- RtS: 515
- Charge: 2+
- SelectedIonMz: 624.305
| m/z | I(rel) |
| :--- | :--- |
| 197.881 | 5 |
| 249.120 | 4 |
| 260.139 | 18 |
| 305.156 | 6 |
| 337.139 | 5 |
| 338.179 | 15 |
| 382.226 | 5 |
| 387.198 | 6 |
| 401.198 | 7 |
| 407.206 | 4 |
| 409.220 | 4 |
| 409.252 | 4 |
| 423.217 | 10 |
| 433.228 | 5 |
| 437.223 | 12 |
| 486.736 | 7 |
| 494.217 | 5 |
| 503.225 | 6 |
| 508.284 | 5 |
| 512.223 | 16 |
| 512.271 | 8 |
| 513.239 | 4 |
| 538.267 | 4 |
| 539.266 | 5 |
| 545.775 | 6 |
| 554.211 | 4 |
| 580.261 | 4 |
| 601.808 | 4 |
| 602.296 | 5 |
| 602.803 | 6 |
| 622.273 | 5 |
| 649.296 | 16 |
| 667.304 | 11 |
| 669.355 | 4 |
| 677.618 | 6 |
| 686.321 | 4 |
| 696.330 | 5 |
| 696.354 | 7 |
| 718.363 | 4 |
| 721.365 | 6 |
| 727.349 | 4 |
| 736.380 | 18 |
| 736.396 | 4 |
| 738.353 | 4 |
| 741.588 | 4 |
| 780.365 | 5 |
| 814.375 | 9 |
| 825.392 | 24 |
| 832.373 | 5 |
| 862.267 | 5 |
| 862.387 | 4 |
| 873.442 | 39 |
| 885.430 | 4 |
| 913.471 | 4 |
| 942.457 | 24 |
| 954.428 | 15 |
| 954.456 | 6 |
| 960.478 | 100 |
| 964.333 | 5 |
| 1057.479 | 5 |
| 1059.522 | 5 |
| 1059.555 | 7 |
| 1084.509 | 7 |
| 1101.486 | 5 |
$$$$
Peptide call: [+57.0215]-MVSHLAEEFK
ID confidence: 0.75
Other contenders: M[+57.0215]VSHLAEEFK (0.10)
The fragments leave the site open.
Precursor neutral mass: 1246.595 Da
Matched peaks (best match):
| m/z | ion |
|---|---|
| 260.139 | a2 |
| 338.179 | SHL internal |
| 423.217 | y3 |
| 437.223 | y7 2+ |
| 494.217 | b4-H2O |
| 512.223 | b4 |
| 696.354 | b6 |
| 718.363 | y6-H2O |
| 736.380 | y6 |
| 825.392 | b7 |
| 873.442 | y7 |
| 942.457 | y8-H2O |
| 954.428 | b8 |
| 960.478 | y8 |
| 1059.555 | y9 |
| 1101.486 | b9 |

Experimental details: The analysed material came from Mus musculus. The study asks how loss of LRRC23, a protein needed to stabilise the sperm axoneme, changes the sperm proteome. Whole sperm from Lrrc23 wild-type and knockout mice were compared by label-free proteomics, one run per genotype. The sample: material: sperm; genotype: wild type; extract: urea lysate, trypsin digest. Proteolytic enzyme: trypsin. Measurements were performed with timsTOF Pro as the instrument.